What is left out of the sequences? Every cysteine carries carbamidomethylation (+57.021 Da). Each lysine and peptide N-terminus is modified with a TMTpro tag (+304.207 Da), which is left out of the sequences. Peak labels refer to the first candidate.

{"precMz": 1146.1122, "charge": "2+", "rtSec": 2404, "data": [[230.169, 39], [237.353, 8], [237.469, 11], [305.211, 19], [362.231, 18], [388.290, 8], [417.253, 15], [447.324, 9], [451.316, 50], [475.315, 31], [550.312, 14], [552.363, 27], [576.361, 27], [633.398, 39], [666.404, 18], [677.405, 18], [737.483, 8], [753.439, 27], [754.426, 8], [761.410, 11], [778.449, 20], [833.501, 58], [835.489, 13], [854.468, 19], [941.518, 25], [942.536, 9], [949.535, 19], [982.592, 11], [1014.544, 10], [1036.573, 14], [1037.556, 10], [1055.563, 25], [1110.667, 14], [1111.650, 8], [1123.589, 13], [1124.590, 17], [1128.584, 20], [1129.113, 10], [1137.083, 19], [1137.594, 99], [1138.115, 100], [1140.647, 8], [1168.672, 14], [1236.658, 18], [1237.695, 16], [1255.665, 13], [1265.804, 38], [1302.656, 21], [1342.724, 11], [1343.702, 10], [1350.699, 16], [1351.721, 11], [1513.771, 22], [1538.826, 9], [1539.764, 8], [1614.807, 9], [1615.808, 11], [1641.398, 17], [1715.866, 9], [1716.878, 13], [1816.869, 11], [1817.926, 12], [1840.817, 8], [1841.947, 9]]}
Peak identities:
y1: 451.316
y2: 552.363
y3: 666.404
y4: 753.439
y5: 854.468
y6: 941.518
y7: 1055.563
y8: 1168.672
y9: 1255.665
y10: 1342.724
y12: 1513.771
y13: 1614.807
y14: 1715.866
b1: 362.231
b2: 475.315
b3: 576.361
b4: 677.405
b5: 778.449
b6: 835.489
b7: 949.535
b8: 1036.573
b9: 1123.589
b10: 1236.658
b11: 1350.699
b13: 1538.826
y7-H2O: 1037.556
y9-H2O: 1237.695
a2: 447.324
prec-NH3++: 1137.594
cleaved tag: 305.211
b9 M+1: 1124.590
y13 M+1: 1615.808
y14 M+1: 1716.878
Best hit: GLTTTGNSSLNSTSNTK, 99%
Mods: only the fixed ones
Elemental formula: C82[13C]14H165N23[15N]4O36
Precursor mass error: -7.1 ppm
Share of listed intensity explained: 54%
Bond coverage: 16 of 16
Observed mass: 2290.210 Da

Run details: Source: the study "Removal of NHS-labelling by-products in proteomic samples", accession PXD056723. The study covers Homo sapiens and Bos taurus. Conditions of this sample: strain: Expi293; material: cell line tryptic peptides; treatment: Tris quench. Peptides were produced with trypsin as the protease. Measured on Orbitrap Ascend (HCD).